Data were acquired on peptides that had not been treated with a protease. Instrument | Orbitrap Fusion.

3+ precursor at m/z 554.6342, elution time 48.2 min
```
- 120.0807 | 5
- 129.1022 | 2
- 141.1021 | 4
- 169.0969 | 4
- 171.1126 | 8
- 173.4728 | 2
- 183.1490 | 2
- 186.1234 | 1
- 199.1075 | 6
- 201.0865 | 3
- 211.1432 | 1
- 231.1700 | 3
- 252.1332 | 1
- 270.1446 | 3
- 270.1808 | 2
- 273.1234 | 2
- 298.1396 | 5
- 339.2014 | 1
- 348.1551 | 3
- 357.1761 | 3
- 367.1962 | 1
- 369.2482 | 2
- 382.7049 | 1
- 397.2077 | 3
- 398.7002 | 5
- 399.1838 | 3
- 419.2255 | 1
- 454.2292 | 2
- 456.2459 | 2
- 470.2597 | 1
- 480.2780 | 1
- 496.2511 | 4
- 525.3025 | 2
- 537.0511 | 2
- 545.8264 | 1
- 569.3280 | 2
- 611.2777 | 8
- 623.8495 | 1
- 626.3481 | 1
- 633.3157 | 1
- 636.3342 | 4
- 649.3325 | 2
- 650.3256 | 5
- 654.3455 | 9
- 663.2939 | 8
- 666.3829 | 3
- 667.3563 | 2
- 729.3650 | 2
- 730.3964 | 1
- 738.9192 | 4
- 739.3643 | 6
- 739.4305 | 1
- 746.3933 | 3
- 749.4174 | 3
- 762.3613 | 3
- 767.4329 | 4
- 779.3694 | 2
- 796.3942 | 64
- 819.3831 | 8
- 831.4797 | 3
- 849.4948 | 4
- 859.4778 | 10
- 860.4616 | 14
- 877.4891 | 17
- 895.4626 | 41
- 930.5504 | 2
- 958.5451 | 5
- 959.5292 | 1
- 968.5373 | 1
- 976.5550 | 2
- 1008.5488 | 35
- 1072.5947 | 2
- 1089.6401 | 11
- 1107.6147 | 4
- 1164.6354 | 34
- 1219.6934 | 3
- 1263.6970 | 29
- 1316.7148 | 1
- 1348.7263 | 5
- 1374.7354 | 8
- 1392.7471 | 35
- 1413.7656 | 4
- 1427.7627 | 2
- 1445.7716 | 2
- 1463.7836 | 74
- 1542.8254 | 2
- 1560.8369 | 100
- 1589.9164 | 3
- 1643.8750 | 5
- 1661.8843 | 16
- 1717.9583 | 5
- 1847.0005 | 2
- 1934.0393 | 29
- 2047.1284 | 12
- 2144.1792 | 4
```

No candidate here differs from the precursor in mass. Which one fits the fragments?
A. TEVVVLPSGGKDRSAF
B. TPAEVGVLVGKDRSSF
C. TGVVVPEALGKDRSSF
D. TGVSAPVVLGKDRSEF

B

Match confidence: 0.99
Fragment ions:
120.0807 F immonium
141.1021 PA-28 internal
169.0969 PA internal
171.1126 a2
186.1234 GK internal
199.1075 b2
201.0865 AE internal
252.1332 b3-18
270.1446 b3
270.1808 GVL internal
298.1396 PAE internal
357.1761 AEVG internal
369.2482 VGVL internal
397.2077 PAEV internal
398.7002 y7^2
399.1838 b4
454.2292 PAEVG internal
496.2511 y4
611.2777 y5
626.3481 a7
636.3342 b7-18
654.3455 b7
739.4305 a8
749.4174 b8-18
767.4329 b8
779.3694 y7-17
796.3942 y7
895.4626 y8
1008.5488 y9
1107.6147 y10
1164.6354 y11
1263.6970 y12
1374.7354 y13-18
1392.7471 y13
1445.7716 y14-18
1463.7836 y14
1542.8254 y15-18
1560.8369 y15
1661.8843 precursor